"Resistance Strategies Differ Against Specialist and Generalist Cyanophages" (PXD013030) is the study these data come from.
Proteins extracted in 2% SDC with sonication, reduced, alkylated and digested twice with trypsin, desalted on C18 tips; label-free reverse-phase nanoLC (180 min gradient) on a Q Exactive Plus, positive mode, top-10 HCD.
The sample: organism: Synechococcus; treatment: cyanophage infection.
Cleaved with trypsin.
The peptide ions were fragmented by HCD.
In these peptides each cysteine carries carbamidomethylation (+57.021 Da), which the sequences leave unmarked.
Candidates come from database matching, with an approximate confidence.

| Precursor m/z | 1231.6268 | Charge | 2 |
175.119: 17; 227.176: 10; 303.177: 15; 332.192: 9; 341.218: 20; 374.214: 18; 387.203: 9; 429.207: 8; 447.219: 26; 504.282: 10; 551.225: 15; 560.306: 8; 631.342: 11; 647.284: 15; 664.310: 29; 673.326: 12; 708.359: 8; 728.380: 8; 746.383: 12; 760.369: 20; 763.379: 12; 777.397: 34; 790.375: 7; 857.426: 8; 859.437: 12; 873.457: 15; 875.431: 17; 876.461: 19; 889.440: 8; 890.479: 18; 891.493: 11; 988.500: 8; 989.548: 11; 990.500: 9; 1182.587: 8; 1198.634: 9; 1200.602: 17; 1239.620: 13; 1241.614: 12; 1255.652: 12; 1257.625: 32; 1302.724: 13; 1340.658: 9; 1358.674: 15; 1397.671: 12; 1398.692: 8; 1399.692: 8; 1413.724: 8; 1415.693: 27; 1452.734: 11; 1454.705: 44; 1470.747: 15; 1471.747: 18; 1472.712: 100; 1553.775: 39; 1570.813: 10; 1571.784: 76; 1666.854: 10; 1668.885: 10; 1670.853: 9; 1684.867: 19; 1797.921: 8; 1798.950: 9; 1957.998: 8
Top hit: LINYCLVTGGTGP[Oxidation]LDELAINGQK
Probability correct: 0.30
Peak annotations: b6 (777.397); b5 (664.310); b6-NH3 (760.369); b3 (341.218); b7 (876.461); b5-NH3 (647.284); b7-NH3 (859.437); b4 (504.282); b2 (227.176); y3 (332.192); y18 (1798.950); y4-NH3 (429.207)